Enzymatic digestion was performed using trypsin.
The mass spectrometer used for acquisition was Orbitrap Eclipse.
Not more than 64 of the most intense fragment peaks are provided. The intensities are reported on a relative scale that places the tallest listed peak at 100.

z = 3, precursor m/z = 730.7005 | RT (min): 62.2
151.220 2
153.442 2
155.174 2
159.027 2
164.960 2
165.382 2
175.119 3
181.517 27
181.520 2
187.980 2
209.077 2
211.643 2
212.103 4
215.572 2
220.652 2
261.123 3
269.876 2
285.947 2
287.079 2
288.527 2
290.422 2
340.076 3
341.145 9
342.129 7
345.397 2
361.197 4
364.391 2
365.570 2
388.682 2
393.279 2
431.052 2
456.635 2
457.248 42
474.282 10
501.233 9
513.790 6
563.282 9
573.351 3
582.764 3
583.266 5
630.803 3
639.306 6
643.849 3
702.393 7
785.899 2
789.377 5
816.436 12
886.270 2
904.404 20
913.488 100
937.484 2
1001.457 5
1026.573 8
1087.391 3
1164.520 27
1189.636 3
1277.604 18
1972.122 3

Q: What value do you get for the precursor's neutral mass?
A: 2189.080 Da, the result of (m/z minus 1.00728) times 3.

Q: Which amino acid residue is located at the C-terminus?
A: R, arginine.

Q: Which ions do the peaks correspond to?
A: 175.119 [y1], 212.103 [internal-PN], 261.123 [internal-PY], 341.145 [internal-PNE], 342.129 [internal-PED], 361.197 [y2], 457.248 [y7^2+], 474.282 [y3], 501.233 [b9^2+], 513.790 [y8^2+], 563.282 [b5], 573.351 [y4], 582.764 [b10^2+], 583.266 [b10^2+ iso1], 639.306 [b11^2+], 643.849 [y10^2+], 702.393 [y5], 789.377 [b7], 816.436 [y6], 904.404 [b8], 913.488 [y7], 1001.457 [b9], 1026.573 [y8], 1164.520 [b10], 1189.636 [y9], 1277.604 [b11]

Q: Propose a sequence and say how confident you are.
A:
1) KAFDTPEDPYLPNEVLWR - 99%

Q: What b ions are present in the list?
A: b5, b7, b8, b9, b10 and b11.

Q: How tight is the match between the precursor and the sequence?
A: Error +0.2 ppm vs. calculated m/z 730.7004.

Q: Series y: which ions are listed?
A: y1, y2, y3, y4, y5, y6, y7, y8, y9 and y10.

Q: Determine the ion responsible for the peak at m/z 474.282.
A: m/z 474.282 corresponds to y3, i.e. the last 3 residues (LWR), charge 1+.